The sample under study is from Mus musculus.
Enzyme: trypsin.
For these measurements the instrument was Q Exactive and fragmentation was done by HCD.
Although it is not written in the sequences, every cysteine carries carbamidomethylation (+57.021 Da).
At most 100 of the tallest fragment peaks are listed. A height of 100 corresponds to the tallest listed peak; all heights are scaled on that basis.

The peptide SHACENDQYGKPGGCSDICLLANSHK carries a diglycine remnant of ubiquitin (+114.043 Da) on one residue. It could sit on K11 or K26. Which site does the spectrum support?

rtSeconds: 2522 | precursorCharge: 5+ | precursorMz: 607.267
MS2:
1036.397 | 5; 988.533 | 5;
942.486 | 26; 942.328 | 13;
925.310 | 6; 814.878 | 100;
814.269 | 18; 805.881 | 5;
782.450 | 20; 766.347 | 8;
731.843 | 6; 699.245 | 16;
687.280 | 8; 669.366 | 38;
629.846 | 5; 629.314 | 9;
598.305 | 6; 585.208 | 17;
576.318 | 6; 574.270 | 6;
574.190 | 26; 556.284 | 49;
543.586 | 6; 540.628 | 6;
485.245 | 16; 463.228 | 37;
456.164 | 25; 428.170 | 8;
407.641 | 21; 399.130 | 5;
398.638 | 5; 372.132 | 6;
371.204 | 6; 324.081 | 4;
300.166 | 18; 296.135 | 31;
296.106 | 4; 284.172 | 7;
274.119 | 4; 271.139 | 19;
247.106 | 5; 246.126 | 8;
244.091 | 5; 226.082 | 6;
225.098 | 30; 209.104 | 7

The ion evidence from y5 at 556.284, y6 at 669.366 and y15 2+ at 814.878 matches a modified K11 and not a modification on K26. The modification is assigned to K11: SHACENDQYGK[GG]PGGCSDICLLANSHK.

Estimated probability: 99%
Fragment annotation:
- 209.104: int HA
- 225.098: b2
- 226.082: int EN-H2O
- 244.091: int EN
- 246.126: int IC-CO
- 274.119: int IC
- 284.172: y2
- 296.135: b3
- 300.166: int GK[GG]
- 371.204: y3
- 372.132: int PGGC
- 398.638: b7-H2O 2+
- 399.130: b7-NH3 2+
- 407.641: b7 2+
- 428.170: a4
- 456.164: b4
- 463.228: y8-NH3 2+
- 485.245: y4
- 543.586: y15 3+
- 556.284: y5
- 574.190: int PGGCSD
- 585.208: b5
- 629.314: y11 2+
- 669.366: y6
- 699.245: b6
- 766.347: y14 2+
- 782.450: y7
- 805.881: y15-H2O 2+
- 814.269: b7
- 814.878: y15 2+
- 925.310: b8-NH3
- 942.328: b8
- 942.486: y8